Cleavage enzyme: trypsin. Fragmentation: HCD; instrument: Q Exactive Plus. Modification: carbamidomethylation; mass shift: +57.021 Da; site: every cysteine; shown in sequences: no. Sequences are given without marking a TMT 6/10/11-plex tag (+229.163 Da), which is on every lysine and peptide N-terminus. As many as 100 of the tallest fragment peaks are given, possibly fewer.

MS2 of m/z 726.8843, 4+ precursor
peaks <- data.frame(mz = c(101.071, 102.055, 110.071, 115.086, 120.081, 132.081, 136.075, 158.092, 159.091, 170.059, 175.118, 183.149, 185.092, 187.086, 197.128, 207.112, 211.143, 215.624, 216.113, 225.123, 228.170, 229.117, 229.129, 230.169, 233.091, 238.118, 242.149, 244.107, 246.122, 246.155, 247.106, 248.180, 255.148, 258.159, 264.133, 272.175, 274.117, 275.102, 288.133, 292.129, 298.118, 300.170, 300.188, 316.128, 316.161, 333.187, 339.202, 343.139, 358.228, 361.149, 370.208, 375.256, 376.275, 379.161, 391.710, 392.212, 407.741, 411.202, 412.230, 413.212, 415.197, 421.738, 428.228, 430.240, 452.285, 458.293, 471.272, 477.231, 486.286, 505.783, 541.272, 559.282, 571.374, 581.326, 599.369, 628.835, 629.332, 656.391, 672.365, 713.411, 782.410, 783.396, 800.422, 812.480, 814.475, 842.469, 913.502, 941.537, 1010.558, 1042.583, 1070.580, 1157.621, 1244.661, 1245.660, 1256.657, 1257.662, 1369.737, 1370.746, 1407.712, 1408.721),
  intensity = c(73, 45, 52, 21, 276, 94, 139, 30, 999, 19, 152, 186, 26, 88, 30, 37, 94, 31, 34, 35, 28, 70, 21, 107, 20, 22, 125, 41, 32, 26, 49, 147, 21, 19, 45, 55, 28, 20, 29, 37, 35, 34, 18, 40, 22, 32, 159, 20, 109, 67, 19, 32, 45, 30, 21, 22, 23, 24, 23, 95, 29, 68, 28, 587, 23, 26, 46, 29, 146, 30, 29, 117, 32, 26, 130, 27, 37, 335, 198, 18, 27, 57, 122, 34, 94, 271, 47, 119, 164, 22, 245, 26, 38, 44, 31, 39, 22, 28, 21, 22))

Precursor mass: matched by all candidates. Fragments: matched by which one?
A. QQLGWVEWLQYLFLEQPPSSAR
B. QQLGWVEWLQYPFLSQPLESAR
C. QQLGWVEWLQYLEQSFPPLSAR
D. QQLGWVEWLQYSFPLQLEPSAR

Option D. Ion matches (b and y): 14 for A, 16 for B, 14 for C and 23 for D.

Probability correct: 0.99
Peak annotations:
- imm. Q, 101.071
- imm. E, 102.055
- imm. F, 120.081
- imm. Y, 136.075
- y1-NH3, 158.092
- imm. W, 159.091
- y1, 175.118
- int. PL-CO, 183.149
- int. PS, 185.092
- y4-NH3++, 207.112
- int. PL, 211.143
- y4++, 215.624
- int. GW-CO, 216.113
- int. VE, 229.117
- y2-NH3, 229.129
- tag ion, 230.169
- int. QL, 242.149
- int. GW, 244.107
- y2, 246.155
- int. QY-CO, 264.133
- int. WL-CO, 272.175
- int. EW-CO, 288.133
- int. QY, 292.129
- int. EW-H2O, 298.118
- int. WL, 300.170
- int. EW, 316.128
- y3-NH3, 316.161
- y3, 333.187
- int. PLQ, 339.202
- b1, 358.228
- int. QYS-H2O, 361.149
- int. QYS, 379.161
- y7-H2O++, 391.710
- y7-H2O++ 13C, 392.212
- y4-H2O, 412.230
- y4-NH3, 413.212
- int. WVE, 415.197
- int. WLQ, 428.228
- y4, 430.240
- int. PLQL, 452.285
- a2, 458.293
- b2, 486.286
- y9++, 505.783
- y5-H2O, 541.272
- y5, 559.282
- a3, 571.374
- int. PLQLE, 581.326
- b3, 599.369
- b4, 656.391
- y6, 672.365
- y7-H2O, 782.410
- y7-NH3, 783.396
- y7, 800.422
- a5, 814.475
- b5, 842.469
- y8, 913.502
- b6, 941.537
- y9, 1010.558
- a7, 1042.583
- b7, 1070.580
- y10, 1157.621
- y11, 1244.661
- y11 13C, 1245.660
- b8, 1256.657
- b8 13C, 1257.662
- b9, 1369.737
- b9 13C, 1370.746
- y12, 1407.712
- y12 13C, 1408.721